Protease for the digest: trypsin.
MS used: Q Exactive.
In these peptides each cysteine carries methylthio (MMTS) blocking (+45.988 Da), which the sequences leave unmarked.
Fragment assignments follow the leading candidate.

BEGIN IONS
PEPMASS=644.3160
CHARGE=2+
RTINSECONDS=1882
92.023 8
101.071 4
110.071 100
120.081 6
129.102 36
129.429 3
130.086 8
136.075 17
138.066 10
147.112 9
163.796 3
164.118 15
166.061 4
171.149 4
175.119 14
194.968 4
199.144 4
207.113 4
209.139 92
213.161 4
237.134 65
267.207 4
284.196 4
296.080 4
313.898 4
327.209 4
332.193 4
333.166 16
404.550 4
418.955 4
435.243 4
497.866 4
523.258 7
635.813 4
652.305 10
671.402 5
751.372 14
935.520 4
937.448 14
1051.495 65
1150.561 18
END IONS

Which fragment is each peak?
y(1) +R 175.119, y(4) +NYA 523.258, y(5) +E 652.305, y(6) +V 751.372, y(7) +W 937.448, y(8) +N 1051.495, y(9) +V 1150.561, b(2) +HV 237.134, b(3)-H2O 333.166, a(2) 209.139, Imm-H 110.071, Imm-Y 136.075

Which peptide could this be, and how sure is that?
HVNWVENYAR
Certainty: very high

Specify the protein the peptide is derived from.
Apyrase-like (LOC103522838, A0A1S3DS04), residues 163 to 172.

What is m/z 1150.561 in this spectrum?
The ion at m/z 1150.561 is y(9), corresponding to the last 9 residues (VNWVENYAR), charge 1+.

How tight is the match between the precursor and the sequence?
theoretical_mz=644.3151; error=+1.4 ppm.

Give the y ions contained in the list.
y1, y4, y5, y6, y7, y8 and y9.